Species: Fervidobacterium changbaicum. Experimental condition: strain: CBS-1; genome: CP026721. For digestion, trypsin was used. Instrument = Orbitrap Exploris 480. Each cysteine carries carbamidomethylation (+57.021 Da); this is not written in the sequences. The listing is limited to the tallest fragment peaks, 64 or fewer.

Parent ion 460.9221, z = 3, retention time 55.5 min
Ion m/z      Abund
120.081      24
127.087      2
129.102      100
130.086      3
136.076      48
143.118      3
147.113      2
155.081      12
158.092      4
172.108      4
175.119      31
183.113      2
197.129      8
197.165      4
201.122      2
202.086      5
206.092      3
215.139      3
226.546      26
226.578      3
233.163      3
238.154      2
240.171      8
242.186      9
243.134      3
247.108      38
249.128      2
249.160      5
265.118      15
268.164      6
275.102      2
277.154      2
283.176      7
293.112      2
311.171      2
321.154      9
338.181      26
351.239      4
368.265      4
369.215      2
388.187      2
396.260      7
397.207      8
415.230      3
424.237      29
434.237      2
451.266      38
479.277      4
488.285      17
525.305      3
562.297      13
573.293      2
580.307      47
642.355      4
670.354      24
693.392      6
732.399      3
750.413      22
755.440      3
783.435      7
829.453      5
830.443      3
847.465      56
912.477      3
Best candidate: EYLKPGIELYR
ID confidence: 99%
PTMs: none; Chemical formula: C65H101N15O18; Precursor mass error: -0.3 ppm; Bond coverage: 9 of 10; Protein: PLP-dependent aminotransferase family protein (CBS1_01045, A0ABX5QUP2); Residues: 297-307; Organism: Fervidobacterium changbaicum; Observed mass: 1379.744 Da; Peptide ends: one end was not made by the enzyme
Assignments:
* 127.087 = int(PG-CO)
* 136.076 = immonium Y
* 155.081 = int(PG)
* 158.092 = y1-NH3
* 175.119 = y1
* 215.139 = int(IE-CO)
* 242.186 = int(LK)
* 243.134 = int(IE)
* 249.160 = int(YL-CO)
* 265.118 = a2
* 268.164 = int(PGI)
* 275.102 = b2-H2O
* 277.154 = int(YL)
* 283.176 = int(KPG)
* 293.112 = b2
* 321.154 = y2-NH3
* 338.181 = y2
* 388.187 = b3-H2O
* 396.260 = int(LKPG)
* 397.207 = int(PGIE)
* 415.230 = y7-H2O^2
* 424.237 = y7^2
* 434.237 = y3-NH3
* 451.266 = y3
* 479.277 = y8-H2O^2
* 488.285 = y8^2
* 562.297 = y4-H2O
* 580.307 = y4
* 670.354 = b6-H2O
* 693.392 = y5
* 732.399 = y6-H2O
* 750.413 = y6
* 783.435 = b7-H2O
* 829.453 = y7-H2O
* 830.443 = y7-NH3
* 847.465 = y7
* 912.477 = b8-H2O